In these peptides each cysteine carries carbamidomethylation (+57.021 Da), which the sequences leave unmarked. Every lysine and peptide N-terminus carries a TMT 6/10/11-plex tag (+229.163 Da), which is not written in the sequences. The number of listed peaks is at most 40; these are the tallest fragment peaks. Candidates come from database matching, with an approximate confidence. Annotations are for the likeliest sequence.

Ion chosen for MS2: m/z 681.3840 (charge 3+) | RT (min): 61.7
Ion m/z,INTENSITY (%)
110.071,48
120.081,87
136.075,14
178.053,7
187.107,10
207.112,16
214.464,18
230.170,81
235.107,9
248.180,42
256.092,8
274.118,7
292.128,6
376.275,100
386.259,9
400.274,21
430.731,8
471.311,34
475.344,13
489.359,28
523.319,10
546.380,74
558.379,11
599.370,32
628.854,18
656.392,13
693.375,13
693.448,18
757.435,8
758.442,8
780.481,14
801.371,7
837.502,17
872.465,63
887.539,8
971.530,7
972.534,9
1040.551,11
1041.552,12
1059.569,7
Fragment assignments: {"immonium F": 120.081, "internal VS": 187.107, "internal SF-CO": 207.112, "whole tag": 230.170, "internal SF": 235.107, "internal SFG-H2O": 274.118, "internal SFG": 292.128, "y(1)": 376.275, "b(2)": 400.274, "b(3)": 471.311, "y(2)": 489.359, "y(3)": 546.380, "b(4)": 599.370, "b(5)": 656.392, "y(4)": 693.448, "b(6)": 757.435, "y(5)": 780.481, "y(6)": 837.502, "b(7)": 872.465, "b(8)": 971.530, "b(9)-H2O": 1040.551, "b(9)-H2O isotope": 1041.552}
Candidates, best first:
1. GLAQGTDVSFGSFGLK: 99%
Molecular formula: C87[13C]8H150N20[15N]2O27
Precursor error: +2.5 ppm
Backbone bonds with an ion: 13 of 15
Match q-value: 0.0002
Measured neutral mass: 2041.130 Da
Stretches of unproven order: G1-L2, S9-F10

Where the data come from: Peptides were produced with trypsin as the protease.